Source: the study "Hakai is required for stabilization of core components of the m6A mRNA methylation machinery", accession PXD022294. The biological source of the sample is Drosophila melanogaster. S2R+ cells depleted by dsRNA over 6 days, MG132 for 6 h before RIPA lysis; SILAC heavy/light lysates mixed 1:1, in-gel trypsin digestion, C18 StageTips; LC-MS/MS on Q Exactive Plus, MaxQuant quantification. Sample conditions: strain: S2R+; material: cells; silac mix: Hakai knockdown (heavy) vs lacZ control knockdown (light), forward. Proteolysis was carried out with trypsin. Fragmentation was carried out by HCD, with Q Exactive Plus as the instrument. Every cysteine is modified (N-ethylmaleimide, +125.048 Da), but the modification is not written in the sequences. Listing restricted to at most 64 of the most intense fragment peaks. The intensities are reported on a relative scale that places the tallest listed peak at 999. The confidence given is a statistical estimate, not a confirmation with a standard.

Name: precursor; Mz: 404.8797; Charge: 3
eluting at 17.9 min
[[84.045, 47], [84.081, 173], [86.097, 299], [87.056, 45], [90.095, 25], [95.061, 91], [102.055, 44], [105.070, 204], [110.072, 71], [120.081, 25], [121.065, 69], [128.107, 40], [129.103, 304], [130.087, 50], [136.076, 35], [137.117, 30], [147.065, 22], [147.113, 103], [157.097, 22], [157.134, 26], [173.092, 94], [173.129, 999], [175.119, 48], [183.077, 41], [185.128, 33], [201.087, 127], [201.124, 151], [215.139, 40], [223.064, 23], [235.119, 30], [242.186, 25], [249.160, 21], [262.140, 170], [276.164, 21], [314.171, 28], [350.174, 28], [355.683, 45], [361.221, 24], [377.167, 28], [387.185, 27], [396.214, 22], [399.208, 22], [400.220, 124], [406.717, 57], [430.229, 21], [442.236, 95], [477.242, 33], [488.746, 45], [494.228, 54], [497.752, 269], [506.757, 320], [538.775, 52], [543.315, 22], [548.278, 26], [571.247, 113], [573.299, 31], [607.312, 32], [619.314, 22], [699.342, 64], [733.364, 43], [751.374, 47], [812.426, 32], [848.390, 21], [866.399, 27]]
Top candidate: SIEALKGHDDK
Estimated confidence: near certain
Competing matches: none close
Formula: C51H85N15O19 | Theoretical neutral mass: 1211.6146 Da | Precursor error: +2.2 ppm | Share of listed intensity explained: 71% | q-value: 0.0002 | Neutral mass: 1211.617 Da | Order not shown by the fragments: S1-I2, G7-H8
What each peak is: a2 = 173.129; y9 2+ = 506.757; y1-H2O = 129.103; imm. L/I = 86.097; y9-H2O 2+ = 497.752; imm. K-NH3 = 84.081; y2 = 262.140; b2 = 201.124; EA internal = 201.087; y5 = 571.247; y1 = 147.113; y8 2+ = 442.236; EA-CO internal = 173.092; imm. H = 110.072; y6 = 699.342; y7 2+ = 406.717; y1-NH3 = 130.087; imm. E-H2O = 84.045; imm. E = 102.055; EA-H2O internal = 183.077; AL internal = 185.128; y7 = 812.426; y6 2+ = 350.174; IEA internal = 314.171; y3 = 377.167; AL-CO internal = 157.134; LK internal = 242.186